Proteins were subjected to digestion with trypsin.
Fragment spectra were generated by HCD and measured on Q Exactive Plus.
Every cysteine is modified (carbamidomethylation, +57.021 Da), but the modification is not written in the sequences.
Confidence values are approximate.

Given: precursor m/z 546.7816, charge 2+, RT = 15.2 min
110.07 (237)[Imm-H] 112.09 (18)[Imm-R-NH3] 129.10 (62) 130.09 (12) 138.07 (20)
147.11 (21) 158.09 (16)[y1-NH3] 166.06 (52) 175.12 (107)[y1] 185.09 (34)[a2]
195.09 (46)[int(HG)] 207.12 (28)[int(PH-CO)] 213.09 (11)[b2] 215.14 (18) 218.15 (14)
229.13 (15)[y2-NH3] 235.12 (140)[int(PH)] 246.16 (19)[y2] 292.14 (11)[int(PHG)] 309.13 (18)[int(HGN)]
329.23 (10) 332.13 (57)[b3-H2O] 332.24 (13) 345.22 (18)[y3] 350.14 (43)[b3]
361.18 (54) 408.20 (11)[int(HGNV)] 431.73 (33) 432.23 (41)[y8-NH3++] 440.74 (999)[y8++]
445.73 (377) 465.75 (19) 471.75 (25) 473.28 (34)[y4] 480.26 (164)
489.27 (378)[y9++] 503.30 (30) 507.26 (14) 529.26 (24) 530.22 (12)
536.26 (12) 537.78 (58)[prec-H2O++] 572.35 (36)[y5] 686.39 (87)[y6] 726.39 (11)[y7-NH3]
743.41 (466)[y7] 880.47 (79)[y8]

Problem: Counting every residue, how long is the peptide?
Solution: The peptide has 10 residues.

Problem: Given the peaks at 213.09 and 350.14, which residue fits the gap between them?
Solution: They sit 137.05 apart, and that matches histidine (H) (residue mass 137.06).

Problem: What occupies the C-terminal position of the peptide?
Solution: R, arginine.

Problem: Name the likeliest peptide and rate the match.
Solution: DPHGNVQVAR
How sure: very high, 99%

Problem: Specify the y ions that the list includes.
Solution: y1, y2, y3, y4, y5, y6, y7, y8 and y9.